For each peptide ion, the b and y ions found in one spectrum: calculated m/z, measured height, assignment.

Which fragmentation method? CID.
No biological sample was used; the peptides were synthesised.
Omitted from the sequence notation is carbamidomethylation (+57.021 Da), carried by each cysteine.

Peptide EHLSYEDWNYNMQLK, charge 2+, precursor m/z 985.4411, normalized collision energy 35
BEGIN PEAKS
380.1928 ... 35 b(3)
388.2554 ... 14 y(3)
437.6825 ... 1 b(7)^2
467.2249 ... 10 b(4)
519.2960 ... 24 y(4)
587.7437 ... 6 b(9)^2
630.2882 ... 14 b(5)
633.3389 ... 58 y(5)
669.2753 ... 5 b(10)^2
726.2968 ... 6 b(11)^2
752.3323 ... 1 y(11)^2
759.3308 ... 25 b(6)
796.4022 ... 31 y(6)
852.3903 ... 18 y(13)^2
874.3577 ... 39 b(7)
910.4451 ... 86 y(7)
912.3883 ... 47 b(14)^2
920.9198 ... 77 y(14)^2
1060.4370 ... 26 b(8)
1096.5244 ... 100 y(8)
1174.4800 ... 13 b(9)
1211.5514 ... 88 y(9)
1337.5433 ... 30 b(10)
1340.5940 ... 100 y(10)
1451.5862 ... 13 b(11)
1503.6573 ... 46 y(11)
1582.6267 ... 13 b(12)
1590.6893 ... 92 y(12)
1703.7734 ... 45 y(13)
1710.6853 ... 13 b(13)
1823.7694 ... 24 b(14)
END PEAKS

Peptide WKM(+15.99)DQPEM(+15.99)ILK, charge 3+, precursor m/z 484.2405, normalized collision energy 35
BEGIN PEAKS
147.1128 ... 4 y(1)
158.0944 ... 2 b(2)^2
187.1441 ... 1 y(3)^2
260.1969 ... 3 y(2)
289.1256 ... 12 b(4)^2
315.1815 ... 1 b(2)
325.1831 ... 1 y(5)^2
353.1549 ... 20 b(5)^2
373.7095 ... 100 y(6)^2
401.6812 ... 3 b(6)^2
437.7388 ... 4 y(7)^2
462.2169 ... 2 b(3)
466.2025 ... 6 b(7)^2
495.2522 ... 1 y(8)^2
520.3163 ... 9 y(4)
539.7203 ... 1 b(8)^2
568.7700 ... 3 y(9)^2
577.2439 ... 18 b(4)
596.2623 ... 4 b(9)^2
632.8174 ... 28 y(10)^2
649.3589 ... 7 y(5)
652.8043 ... 13 b(10)^2
705.3025 ... 16 b(5)
746.4117 ... 84 y(6)
802.3552 ... 1 b(6)
874.4703 ... 1 y(7)
931.3978 ... 1 b(7)
989.4972 ... 1 y(8)
1078.4332 ... 1 b(8)
1136.5326 ... 1 y(9)
1191.5173 ... 1 b(9)
END PEAKS

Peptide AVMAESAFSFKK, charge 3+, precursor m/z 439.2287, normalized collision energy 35
BEGIN PEAKS
138.1075 ... 1 y(2)^2
147.1128 ... 1 y(1)
171.1128 ... 6 b(2)
255.1577 ... 1 y(4)^2
275.2078 ... 1 y(2)
302.1533 ... 1 b(3)
364.2105 ... 1 y(6)^2
373.1904 ... 1 b(4)
407.7265 ... 2 y(7)^2
422.2762 ... 1 y(3)
472.2478 ... 1 y(8)^2
502.2330 ... 1 b(5)
507.7664 ... 6 y(9)^2
573.2866 ... 100 y(10)^2
589.2650 ... 1 b(6)
622.8208 ... 2 y(11)^2
656.3766 ... 1 y(5)
660.3021 ... 1 b(7)
727.4138 ... 1 y(6)
807.3705 ... 1 b(8)
814.4457 ... 1 y(7)
943.4883 ... 1 y(8)
1014.5255 ... 1 y(9)
1041.4709 ... 1 b(10)
END PEAKS

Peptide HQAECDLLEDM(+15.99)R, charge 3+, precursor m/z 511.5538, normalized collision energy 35
BEGIN PEAKS
169.0846 ... 1 b(3)^2
175.1190 ... 1 y(1)
266.1248 ... 1 b(2)
283.6156 ... 5 y(4)^2
313.6212 ... 2 b(5)^2
322.1544 ... 5 y(2)
337.1619 ... 2 b(3)
340.1576 ... 24 y(5)^2
371.1347 ... 6 b(6)^2
396.6996 ... 5 y(6)^2
427.6767 ... 58 b(7)^2
437.1813 ... 28 y(3)
454.2131 ... 5 y(7)^2
466.2045 ... 6 b(4)
484.2187 ... 82 b(8)^2
534.2285 ... 2 y(8)^2
548.7401 ... 23 b(9)^2
566.2239 ... 100 y(4)
606.2535 ... 4 b(10)^2
626.2351 ... 2 b(5)
634.2683 ... 1 y(10)^2
679.3079 ... 48 y(5)
741.2621 ... 24 b(6)
792.3920 ... 4 y(6)
854.3461 ... 40 b(7)
907.4189 ... 1 y(7)
967.4302 ... 5 b(8)
1096.4728 ... 1 b(9)
1211.4998 ... 1 b(10)
END PEAKS

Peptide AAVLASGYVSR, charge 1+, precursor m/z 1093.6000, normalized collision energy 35
BEGIN PEAKS
355.2340 ... 30 b(4)
361.2194 ... 37 y(3)
426.2711 ... 35 b(5)
513.3031 ... 7 b(6)
524.2827 ... 23 y(4)
570.3246 ... 37 b(7)
581.3042 ... 46 y(5)
668.3362 ... 41 y(6)
733.3879 ... 100 b(8)
739.3734 ... 42 y(7)
832.4564 ... 42 b(9)
852.4574 ... 25 y(8)
919.4883 ... 6 b(10)
951.5258 ... 28 y(9)
1022.5629 ... 18 y(10)
END PEAKS

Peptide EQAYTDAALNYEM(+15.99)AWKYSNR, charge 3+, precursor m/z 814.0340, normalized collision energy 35
BEGIN PEAKS
258.1085 ... 2 b(2)
270.1323 ... 1 y(4)^2
289.1619 ... 1 y(2)
329.1456 ... 2 b(3)
334.1797 ... 4 y(5)^2
376.1939 ... 1 y(3)
427.2194 ... 1 y(6)^2
462.7379 ... 3 y(7)^2
492.2089 ... 1 b(4)
536.2557 ... 1 y(8)^2
539.2573 ... 3 y(4)
593.2566 ... 2 b(5)
600.7770 ... 6 y(9)^2
667.3522 ... 2 y(5)
682.3086 ... 3 y(10)^2
739.3301 ... 20 y(11)^2
779.3206 ... 2 b(7)
795.8721 ... 14 y(12)^2
831.3907 ... 22 y(13)^2
850.3577 ... 2 b(8)
853.4315 ... 1 y(6)
866.9092 ... 21 y(14)^2
924.4227 ... 38 y(15)^2
924.4686 ... 38 y(7)
951.4224 ... 1 b(16)^2
963.4418 ... 1 b(9)
974.9465 ... 100 y(16)^2
1032.9540 ... 1 b(17)^2
1071.5040 ... 1 y(8)
1076.4701 ... 1 b(18)^2
1077.4847 ... 1 b(10)
1133.4915 ... 1 b(19)^2
1156.0260 ... 1 y(19)^2
1200.5466 ... 1 y(9)
1240.5481 ... 1 b(11)
1516.6261 ... 1 b(13)
END PEAKS

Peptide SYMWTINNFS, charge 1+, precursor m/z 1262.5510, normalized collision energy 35
BEGIN PEAKS
367.1612 ... 1 y(3)
382.1431 ... 1 b(3)
481.2041 ... 1 y(4)
568.2224 ... 3 b(4)
594.2882 ... 6 y(5)
669.2701 ... 5 b(5)
695.3359 ... 15 y(6)
782.3542 ... 13 b(6)
881.4152 ... 18 y(7)
896.3971 ... 8 b(7)
1010.4400 ... 21 b(8)
1012.4557 ... 12 y(8)
1157.5084 ... 100 b(9)
1175.5190 ... 1 y(9)
END PEAKS

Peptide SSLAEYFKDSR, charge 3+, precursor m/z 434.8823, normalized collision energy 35
BEGIN PEAKS
175.0713 ... 9 b(2)
175.1190 ... 9 y(1)
189.0926 ... 1 y(3)^2
253.1401 ... 1 y(4)^2
262.1510 ... 7 y(2)
288.1554 ... 2 b(3)
359.1925 ... 1 b(4)
377.1779 ... 8 y(3)
408.2060 ... 2 y(6)^2
463.7346 ... 1 b(8)^2
472.7273 ... 4 y(7)^2
488.2351 ... 1 b(5)
505.2729 ... 1 y(4)
508.2458 ... 37 y(8)^2
521.2480 ... 3 b(9)^2
564.7640 ... 100 b(10)^2
564.7878 ... 100 y(9)^2
608.3038 ... 5 y(10)^2
651.2985 ... 1 b(6)
652.3413 ... 1 y(5)
798.3668 ... 1 b(7)
815.4046 ... 1 y(6)
926.4618 ... 1 b(8)
944.4472 ... 1 y(7)
END PEAKS

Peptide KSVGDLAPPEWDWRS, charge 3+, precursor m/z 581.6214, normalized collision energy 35
BEGIN PEAKS
216.1343 ... 1 b(2)
224.6188 ... 1 y(3)^2
244.1292 ... 1 b(5)^2
262.1510 ... 1 y(2)
282.1323 ... 1 y(4)^2
300.6712 ... 1 b(6)^2
315.2027 ... 1 b(3)
336.1898 ... 1 b(7)^2
372.2242 ... 1 b(4)
375.1719 ... 3 y(5)^2
384.7162 ... 3 b(8)^2
433.2425 ... 2 b(9)^2
448.2303 ... 5 y(3)
487.2511 ... 1 b(5)
488.2196 ... 3 y(7)^2
497.7638 ... 4 b(10)^2
536.7460 ... 100 y(8)^2
563.2573 ... 7 y(4)
572.2645 ... 3 y(9)^2
590.8035 ... 2 b(11)^2
600.3351 ... 3 b(6)
628.8066 ... 1 y(10)^2
648.3170 ... 5 b(12)^2
671.3723 ... 53 b(7)
686.3200 ... 1 y(11)^2
714.8307 ... 1 y(12)^2
741.3566 ... 1 b(13)^2
749.3365 ... 7 y(5)
764.3650 ... 1 y(13)^2
768.4250 ... 1 b(8)
807.8810 ... 1 y(14)^2
819.4072 ... 6 b(14)^2
865.4778 ... 1 b(9)
878.3792 ... 2 y(6)
975.4319 ... 6 y(7)
994.5204 ... 3 b(10)
1072.4846 ... 2 y(8)
1143.5217 ... 1 y(9)
1180.5997 ... 1 b(11)
1295.6266 ... 1 b(12)
END PEAKS

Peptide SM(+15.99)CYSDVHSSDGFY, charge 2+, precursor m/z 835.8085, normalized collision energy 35
BEGIN PEAKS
235.0747 ... 1 b(2)
329.1496 ... 6 y(2)
386.1711 ... 3 y(3)
395.1053 ... 8 b(3)
456.1983 ... 2 y(8)^2
498.6811 ... 1 b(8)^2
501.1980 ... 4 y(4)
513.7118 ... 2 y(9)^2
542.1971 ... 3 b(9)^2
557.2278 ... 1 y(10)^2
558.1687 ... 11 b(4)
588.2300 ... 3 y(5)
638.7595 ... 2 y(11)^2
643.2266 ... 10 b(11)^2
645.2007 ... 8 b(5)
671.7374 ... 9 b(12)^2
675.2620 ... 13 y(6)
718.7748 ... 27 y(12)^2
745.2715 ... 100 b(13)^2
760.2277 ... 16 b(6)
792.2925 ... 7 y(13)^2
812.3210 ... 46 y(7)
859.2961 ... 11 b(7)
911.3893 ... 26 y(8)
996.3550 ... 25 b(8)
1026.4163 ... 23 y(9)
1083.3870 ... 9 b(9)
1113.4484 ... 61 y(10)
1170.4191 ... 12 b(10)
1276.5117 ... 24 y(11)
1285.4459 ... 24 b(11)
1342.4674 ... 16 b(12)
1436.5424 ... 49 y(12)
1489.5359 ... 4 b(13)
END PEAKS